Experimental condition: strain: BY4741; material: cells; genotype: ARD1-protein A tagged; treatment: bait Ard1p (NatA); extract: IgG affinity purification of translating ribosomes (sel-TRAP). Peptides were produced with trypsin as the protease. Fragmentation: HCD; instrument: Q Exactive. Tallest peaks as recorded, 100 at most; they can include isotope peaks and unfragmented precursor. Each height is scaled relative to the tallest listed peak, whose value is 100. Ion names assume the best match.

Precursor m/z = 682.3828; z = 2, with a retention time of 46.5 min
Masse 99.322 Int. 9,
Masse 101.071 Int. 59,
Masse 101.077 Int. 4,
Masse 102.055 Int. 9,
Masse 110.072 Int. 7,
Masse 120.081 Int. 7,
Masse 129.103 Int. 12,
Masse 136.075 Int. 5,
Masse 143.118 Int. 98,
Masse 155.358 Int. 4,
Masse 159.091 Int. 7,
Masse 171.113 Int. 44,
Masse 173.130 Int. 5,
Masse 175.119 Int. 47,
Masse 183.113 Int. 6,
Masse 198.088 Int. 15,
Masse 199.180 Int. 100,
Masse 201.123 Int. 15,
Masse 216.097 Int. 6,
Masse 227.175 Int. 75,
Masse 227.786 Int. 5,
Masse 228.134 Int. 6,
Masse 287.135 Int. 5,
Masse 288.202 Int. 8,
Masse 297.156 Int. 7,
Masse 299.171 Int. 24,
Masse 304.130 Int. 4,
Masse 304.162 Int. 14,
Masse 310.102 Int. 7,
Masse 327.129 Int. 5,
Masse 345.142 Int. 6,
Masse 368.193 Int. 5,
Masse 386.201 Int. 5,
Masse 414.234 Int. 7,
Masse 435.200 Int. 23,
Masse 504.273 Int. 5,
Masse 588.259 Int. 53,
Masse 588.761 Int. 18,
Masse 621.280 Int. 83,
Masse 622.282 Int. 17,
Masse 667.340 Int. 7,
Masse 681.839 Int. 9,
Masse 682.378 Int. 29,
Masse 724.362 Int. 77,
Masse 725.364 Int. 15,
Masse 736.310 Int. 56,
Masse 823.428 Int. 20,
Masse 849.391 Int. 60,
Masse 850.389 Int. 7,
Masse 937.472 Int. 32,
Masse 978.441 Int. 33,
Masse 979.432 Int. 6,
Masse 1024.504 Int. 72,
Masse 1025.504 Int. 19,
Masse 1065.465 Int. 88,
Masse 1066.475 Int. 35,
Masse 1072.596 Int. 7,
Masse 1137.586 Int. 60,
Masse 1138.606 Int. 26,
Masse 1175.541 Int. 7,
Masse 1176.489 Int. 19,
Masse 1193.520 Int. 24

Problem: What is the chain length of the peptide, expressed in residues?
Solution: It contains 12 residues.

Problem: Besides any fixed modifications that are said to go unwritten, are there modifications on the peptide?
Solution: No, none to report.

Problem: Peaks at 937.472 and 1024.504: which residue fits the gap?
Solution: The interval measures 87.032 and matches serine (S), residue mass 87.032.

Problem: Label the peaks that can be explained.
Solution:
102.055 → immonium E
136.075 → immonium Y
175.119 → y1+
199.180 → a2+
227.175 → b2+
288.202 → y2+
414.234 → internal ISNV
504.273 → y4+
667.340 → y5+
682.378 → prec++
724.362 → y6+
725.364 → y6+ iso1
823.428 → y7+
937.472 → y8+
1024.504 → y9+
1025.504 → y9+ iso1
1137.586 → y10+

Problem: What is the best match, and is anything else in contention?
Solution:
  LIISNVGYSELR | high

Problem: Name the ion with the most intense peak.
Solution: The ion at m/z 199.180 is a2+, corresponding to the first 2 residues (LI), charge 1+, minus CO.

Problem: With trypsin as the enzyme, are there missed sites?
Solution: Zero.

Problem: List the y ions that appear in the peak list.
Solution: y1, y2, y4, y5, y6, y7, y8, y9 and y10.

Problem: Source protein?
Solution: M-phase phosphoprotein 6 homolog (MPP6, P53725), residues 92 to 103.